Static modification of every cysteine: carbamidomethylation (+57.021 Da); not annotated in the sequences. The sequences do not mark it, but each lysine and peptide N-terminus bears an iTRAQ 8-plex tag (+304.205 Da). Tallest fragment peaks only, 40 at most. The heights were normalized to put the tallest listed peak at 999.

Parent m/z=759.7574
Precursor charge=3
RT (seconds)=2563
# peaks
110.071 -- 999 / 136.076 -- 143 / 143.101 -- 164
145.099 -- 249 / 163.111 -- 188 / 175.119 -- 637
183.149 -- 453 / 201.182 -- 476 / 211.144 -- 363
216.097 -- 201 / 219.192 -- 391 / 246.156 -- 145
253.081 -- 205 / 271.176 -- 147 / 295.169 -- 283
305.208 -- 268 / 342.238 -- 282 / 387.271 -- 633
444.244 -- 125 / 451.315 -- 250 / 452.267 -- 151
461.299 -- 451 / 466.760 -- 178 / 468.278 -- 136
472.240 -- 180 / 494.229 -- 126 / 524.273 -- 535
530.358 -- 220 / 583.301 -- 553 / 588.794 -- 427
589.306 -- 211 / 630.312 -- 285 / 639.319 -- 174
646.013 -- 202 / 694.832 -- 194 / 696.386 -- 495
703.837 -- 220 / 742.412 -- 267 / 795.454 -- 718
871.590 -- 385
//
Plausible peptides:
- YDLVHDETEPKPIL (secure, 99%)
Modifications: only the fixed ones; Intensity explained: 53%; Stretches of unproven order: P10-K11, P12-L14
Peak identities: 342.238 y3, 871.590 y5, 468.278 b1, 583.301 b2, 696.386 b3, 795.454 b4, 466.760 b5++, 524.273 b6++, 588.794 b7++, 639.319 b8++, 703.837 b9++, 630.312 b8-H2O++, 694.832 b9-H2O++, 183.149 internal-PI-CO, 211.144 internal-PI, 530.358 internal-PK, 110.071 imm. H, 136.076 imm. Y

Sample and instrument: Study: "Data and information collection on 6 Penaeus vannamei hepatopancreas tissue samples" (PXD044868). Organism: Penaeus vannamei. Experimental condition: material: hepatopancreas; treatment: white spot syndrome virus infection; time: 12 h post infection. Protease used: trypsin. The mass spectrometer used for acquisition was Q Exactive HF.